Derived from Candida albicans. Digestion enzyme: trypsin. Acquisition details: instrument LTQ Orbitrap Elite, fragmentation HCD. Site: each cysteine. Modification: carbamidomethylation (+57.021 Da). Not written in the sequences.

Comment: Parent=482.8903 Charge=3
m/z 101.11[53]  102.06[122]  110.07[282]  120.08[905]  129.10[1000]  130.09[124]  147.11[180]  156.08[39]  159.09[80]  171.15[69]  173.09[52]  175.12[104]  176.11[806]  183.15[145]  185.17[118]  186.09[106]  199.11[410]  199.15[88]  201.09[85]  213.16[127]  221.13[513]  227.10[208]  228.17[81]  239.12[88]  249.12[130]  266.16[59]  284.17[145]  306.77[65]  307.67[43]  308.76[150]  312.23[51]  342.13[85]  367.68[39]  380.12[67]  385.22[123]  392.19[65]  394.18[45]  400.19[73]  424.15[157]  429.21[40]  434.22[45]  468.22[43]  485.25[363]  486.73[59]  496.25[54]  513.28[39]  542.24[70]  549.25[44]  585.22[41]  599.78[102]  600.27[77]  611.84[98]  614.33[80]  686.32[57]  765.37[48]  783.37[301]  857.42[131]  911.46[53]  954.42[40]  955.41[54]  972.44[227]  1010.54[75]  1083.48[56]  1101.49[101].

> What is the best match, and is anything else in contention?
FTPEN[Deamidated]GGETQTHK
ID confidence: almost certain, 99%

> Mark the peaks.
y1-H2O (129.10), imm F (120.08), a2 (221.13), int. TP (199.11), y7-NH3 (783.37), imm H (110.07), y9 (972.44), int. PE (227.10), y1 (147.11), y2 (284.17), y8 (857.42), b2 (249.12), y1-NH3 (130.09), y3 (385.22), imm E (102.06), y11++ (599.78), y10 (1101.49), int. TH (239.12), int. PEN[Deamidated] (342.13), y5 (614.33), y11+++ (400.19), y10-H2O++ (542.24), y7-NH3++ (392.19), y2-H2O (266.16), y9++ (486.73), y10-H2O (1083.48), y4-NH3 (496.25), y9-NH3 (955.41), imm K (101.11), int. TQTH (468.22), y5++ (307.67), int. PEN[Deamidated]GGE (585.22), y8++ (429.21), y4 (513.28)